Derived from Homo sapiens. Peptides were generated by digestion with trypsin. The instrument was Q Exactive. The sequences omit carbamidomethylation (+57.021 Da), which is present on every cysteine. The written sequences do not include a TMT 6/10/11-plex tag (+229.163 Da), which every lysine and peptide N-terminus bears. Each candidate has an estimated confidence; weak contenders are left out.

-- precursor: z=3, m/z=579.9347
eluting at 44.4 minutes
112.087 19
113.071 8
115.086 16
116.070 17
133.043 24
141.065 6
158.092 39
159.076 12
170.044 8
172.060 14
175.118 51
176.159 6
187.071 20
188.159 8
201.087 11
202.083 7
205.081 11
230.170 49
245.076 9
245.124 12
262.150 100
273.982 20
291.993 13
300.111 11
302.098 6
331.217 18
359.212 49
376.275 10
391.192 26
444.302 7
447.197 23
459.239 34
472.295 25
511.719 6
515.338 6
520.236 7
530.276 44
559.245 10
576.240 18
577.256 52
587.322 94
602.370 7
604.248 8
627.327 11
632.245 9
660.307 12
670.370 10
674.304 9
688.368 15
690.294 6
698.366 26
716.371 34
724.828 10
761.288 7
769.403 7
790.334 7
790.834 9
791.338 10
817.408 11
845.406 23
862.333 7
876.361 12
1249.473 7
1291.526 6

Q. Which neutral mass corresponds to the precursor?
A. 1736.782 Da, calculated as (m/z − 1.00728) × 3.

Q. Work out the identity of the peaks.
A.
m/z 262.150: y2
m/z 587.322: b3
m/z 577.256: y5
m/z 175.118: y1
m/z 359.212: b1
m/z 230.170: intact tag
m/z 158.092: y1-NH3
m/z 716.371: b4
m/z 391.192: y3
m/z 472.295: b2
m/z 133.043: imm C(cam)
m/z 845.406: b5
m/z 447.197: y7^2+
m/z 187.071: int. GE
m/z 112.087: imm R-NH3
m/z 331.217: a1
m/z 576.240: y9^2+
m/z 688.368: a4
m/z 245.124: y2-NH3
m/z 876.361: y7-NH3
m/z 159.076: int. GE-CO
m/z 817.408: a5
m/z 559.245: y5-H2O
m/z 245.076: int. DE
m/z 674.304: b9^2+
m/z 1249.473: y10-NH3
m/z 444.302: a2
m/z 520.236: y4
m/z 511.719: y8^2+
m/z 690.294: y11^2+

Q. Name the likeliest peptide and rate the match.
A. EIDEECRGEESR (99%)

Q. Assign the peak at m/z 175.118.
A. Peak at m/z 175.118, assigned y1: the last residue (R), charge 1+.

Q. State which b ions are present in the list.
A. b1, b2, b3, b4, b5 and b9.

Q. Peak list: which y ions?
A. y1, y2, y3, y4, y5, y7, y8, y9 and y11.

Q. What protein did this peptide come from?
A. Actin filament-associated protein 1-like 2 (AFAP1L2, Q8N4X5), residues 718 to 729.